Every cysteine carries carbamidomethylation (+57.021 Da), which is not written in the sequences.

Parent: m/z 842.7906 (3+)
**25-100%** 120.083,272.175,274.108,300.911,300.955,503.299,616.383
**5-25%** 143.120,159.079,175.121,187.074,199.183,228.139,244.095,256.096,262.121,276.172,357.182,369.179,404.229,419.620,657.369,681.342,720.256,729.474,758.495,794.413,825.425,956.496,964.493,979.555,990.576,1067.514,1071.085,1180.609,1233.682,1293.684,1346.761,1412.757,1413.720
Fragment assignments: 175.121 is y1+, 276.172 is y2+, 404.229 is y3+, 503.299 is y4+, 616.383 is y5+, 729.474 is y6+, 990.576 is y8+, 1233.682 is y10+, 1346.761 is y11+, 187.074 is b2+, 274.108 is b3+, 1067.514 is b10+, 1180.609 is b11+, 1293.684 is b12+, 256.096 is b3-H2O+, 369.179 is b4-H2O+, 159.079 is a2+, 228.139 is internal LN, 244.095 is internal NE, 262.121 is internal FN, 357.182 is internal LNE, 120.083 is immonium F
Top candidate: DASLTLDDHVILNEFNLLVQTR [0.99]
Modifications: none; Elemental formula: C111H180N30O37; Monoisotopic mass: 2525.3126 Da; Precursor error: +14.8 ppm; Bonds covered: 12 of 21; Protein's organism: Carnobacterium maltaromaticum; Measured neutral mass: 2525.350 Da; Stretches of unproven order: D1-A2, L4-V10, N13-E14, F15-N16

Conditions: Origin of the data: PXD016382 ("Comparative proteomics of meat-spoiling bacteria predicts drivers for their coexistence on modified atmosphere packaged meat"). Experimental condition: material: bacterial cells; medium: meat simulation medium; time: exponential growth phase. The proteins underwent trypsin digestion. Instrument: Q Exactive HF-X; fragmentation: HCD.